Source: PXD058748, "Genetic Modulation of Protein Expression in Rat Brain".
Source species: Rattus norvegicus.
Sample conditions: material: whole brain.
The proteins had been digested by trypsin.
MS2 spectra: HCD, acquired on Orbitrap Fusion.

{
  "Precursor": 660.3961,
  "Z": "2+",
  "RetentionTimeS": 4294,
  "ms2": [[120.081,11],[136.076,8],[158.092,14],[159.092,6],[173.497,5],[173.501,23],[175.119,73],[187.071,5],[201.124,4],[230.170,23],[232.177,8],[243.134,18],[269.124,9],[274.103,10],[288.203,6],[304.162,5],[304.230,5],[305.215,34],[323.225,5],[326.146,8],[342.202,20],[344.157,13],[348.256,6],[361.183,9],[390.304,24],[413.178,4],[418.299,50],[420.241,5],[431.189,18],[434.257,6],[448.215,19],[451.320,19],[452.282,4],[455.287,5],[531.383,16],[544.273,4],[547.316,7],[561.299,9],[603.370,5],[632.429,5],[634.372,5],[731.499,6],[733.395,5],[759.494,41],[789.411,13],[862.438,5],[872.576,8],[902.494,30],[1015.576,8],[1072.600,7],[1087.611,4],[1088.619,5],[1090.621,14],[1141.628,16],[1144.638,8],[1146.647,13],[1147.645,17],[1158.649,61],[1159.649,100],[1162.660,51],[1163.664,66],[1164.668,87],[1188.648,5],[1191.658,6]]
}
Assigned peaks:
m/z 175.12: y1
m/z 304.16: y2
m/z 361.18: y3
m/z 448.22: y4
m/z 561.30: y5
m/z 789.41: y7
m/z 902.49: y8
m/z 418.30: b1
m/z 531.38: b2
m/z 759.49: b4
m/z 872.58: b5
m/z 158.09: y1-NH3
m/z 344.16: y3-NH3
m/z 431.19: y4-NH3
m/z 544.27: y5-NH3
m/z 390.30: a1
m/z 632.43: a3
m/z 731.50: a4
m/z 274.10: int SGE
m/z 342.20: int LEV
m/z 455.29: int LEVL
m/z 305.22: tag ion
Top hit: (tmtpro)-LLEVLSGER 0.50; or (tmtpro)-LLEVISGER 0.50
Observed mass: 1318.778 Da